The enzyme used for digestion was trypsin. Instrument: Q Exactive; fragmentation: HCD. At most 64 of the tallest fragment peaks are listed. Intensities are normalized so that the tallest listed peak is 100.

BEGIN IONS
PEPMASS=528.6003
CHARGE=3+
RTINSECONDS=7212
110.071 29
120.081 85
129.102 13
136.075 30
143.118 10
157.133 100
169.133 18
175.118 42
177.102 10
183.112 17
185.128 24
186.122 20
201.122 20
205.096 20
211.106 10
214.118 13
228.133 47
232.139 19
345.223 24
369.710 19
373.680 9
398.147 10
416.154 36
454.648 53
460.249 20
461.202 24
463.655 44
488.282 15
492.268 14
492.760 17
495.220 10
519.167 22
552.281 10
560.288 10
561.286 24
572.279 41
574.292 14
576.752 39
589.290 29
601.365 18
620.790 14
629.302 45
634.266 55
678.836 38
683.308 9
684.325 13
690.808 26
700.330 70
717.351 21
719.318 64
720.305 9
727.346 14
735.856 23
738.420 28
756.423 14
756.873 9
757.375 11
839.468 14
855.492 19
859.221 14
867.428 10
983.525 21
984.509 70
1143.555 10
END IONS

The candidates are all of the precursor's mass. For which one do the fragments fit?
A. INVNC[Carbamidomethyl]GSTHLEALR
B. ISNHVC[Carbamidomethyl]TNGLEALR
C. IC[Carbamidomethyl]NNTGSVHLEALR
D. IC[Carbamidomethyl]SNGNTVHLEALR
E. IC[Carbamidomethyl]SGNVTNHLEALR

Option: A; peptide: INVNC[Carbamidomethyl]GSTHLEALR.

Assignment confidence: 0.99
Assigned peaks:
- 110.071: imm(H)
- 175.118: y1
- 211.106: b2-NH3
- 228.133: b2
- 488.282: y4
- 492.268: y9 2+
- 572.279: y10 2+
- 601.365: y5
- 620.790: y11-NH3 2+
- 629.302: y11 2+
- 678.836: y12 2+
- 727.346: y13-NH3 2+
- 735.856: y13 2+
- 738.420: y6
- 839.468: y7
- 983.525: y9
- 1143.555: y10